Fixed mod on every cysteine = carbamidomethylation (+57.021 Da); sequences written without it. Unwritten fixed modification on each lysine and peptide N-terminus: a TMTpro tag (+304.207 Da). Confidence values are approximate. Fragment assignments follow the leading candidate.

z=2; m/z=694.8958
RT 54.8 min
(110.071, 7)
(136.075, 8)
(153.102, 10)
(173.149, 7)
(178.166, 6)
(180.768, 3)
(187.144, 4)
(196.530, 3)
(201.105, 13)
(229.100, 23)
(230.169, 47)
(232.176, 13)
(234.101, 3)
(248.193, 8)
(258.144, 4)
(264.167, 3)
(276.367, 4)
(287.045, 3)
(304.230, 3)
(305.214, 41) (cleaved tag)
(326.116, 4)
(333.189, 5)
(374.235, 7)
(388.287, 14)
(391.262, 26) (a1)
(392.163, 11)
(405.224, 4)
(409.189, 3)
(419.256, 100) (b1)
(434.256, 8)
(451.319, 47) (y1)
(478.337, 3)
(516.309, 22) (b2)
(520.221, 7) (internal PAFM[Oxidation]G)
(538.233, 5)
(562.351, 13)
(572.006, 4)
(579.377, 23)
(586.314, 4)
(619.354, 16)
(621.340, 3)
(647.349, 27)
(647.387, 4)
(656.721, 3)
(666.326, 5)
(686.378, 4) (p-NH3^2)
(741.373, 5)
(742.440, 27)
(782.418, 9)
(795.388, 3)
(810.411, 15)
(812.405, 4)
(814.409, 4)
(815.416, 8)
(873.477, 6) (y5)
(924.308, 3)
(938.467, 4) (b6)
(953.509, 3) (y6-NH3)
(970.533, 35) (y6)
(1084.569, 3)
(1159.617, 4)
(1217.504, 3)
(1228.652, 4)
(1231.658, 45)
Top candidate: NPAFM[Oxidation]GK
P(correct): 80%
Measured neutral mass: 1387.777 Da

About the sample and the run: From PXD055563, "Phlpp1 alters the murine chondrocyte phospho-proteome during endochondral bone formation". The specimen is from Mus musculus. Experimental condition: material: chondrocytes; extract: total protein (unenriched); fraction: 12. Protease used: trypsin. The measurements were made on Orbitrap Fusion Lumos.